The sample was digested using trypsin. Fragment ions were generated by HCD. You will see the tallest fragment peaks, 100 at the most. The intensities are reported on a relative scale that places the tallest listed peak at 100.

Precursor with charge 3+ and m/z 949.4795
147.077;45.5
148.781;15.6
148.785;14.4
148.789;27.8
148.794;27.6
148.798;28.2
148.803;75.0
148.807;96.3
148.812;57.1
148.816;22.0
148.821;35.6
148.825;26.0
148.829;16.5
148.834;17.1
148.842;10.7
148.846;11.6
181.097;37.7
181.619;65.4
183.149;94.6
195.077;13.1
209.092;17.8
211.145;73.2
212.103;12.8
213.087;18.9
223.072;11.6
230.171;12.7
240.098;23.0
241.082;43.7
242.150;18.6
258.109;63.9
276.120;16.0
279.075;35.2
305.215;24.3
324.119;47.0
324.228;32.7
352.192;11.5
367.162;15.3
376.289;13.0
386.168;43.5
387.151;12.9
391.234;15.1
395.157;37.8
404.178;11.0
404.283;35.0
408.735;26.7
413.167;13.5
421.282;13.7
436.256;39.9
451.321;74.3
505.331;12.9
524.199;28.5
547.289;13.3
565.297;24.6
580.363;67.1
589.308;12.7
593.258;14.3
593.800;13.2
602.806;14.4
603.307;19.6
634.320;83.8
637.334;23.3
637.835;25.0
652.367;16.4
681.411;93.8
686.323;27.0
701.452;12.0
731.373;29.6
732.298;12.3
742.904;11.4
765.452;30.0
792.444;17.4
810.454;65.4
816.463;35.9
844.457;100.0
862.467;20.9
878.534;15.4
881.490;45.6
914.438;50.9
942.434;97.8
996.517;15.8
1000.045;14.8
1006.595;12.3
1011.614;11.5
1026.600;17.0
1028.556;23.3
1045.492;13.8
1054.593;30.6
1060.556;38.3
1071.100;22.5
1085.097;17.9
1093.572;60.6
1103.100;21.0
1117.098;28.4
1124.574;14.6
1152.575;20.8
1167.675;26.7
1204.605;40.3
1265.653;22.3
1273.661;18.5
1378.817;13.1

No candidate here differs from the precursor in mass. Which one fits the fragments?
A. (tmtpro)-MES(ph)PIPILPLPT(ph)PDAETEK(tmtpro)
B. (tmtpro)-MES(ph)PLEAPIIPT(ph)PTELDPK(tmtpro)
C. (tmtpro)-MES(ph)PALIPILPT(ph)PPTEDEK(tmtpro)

A, i.e. (tmtpro)-MES(ph)PIPILPLPT(ph)PDAETEK(tmtpro).

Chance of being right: 0.99
Matched peaks:
451.32 y1+
580.36 y2+
681.41 y3+
810.45 y4+
881.49 y5+
996.52 y6+
1093.57 y7+
547.29 y7++
686.32 y9++
436.26 b1+
565.30 b2+
732.30 b3+
942.43 b5+
1152.58 b7+
1265.65 b8+
792.44 y4-H2O+
1273.66 y9-H3PO4+
637.33 y9-H3PO4++
634.32 b3-H3PO4+
731.37 b4-H3PO4+
844.46 b5-H3PO4+
1054.59 b7-H3PO4+
1167.68 b8-H3PO4+
914.44 a5+
1124.57 a7+
324.23 int. IPI
413.17 int. PDAE
421.28 int. PIPI
305.22 whole tag
637.84 y9-H3PO4++ isotope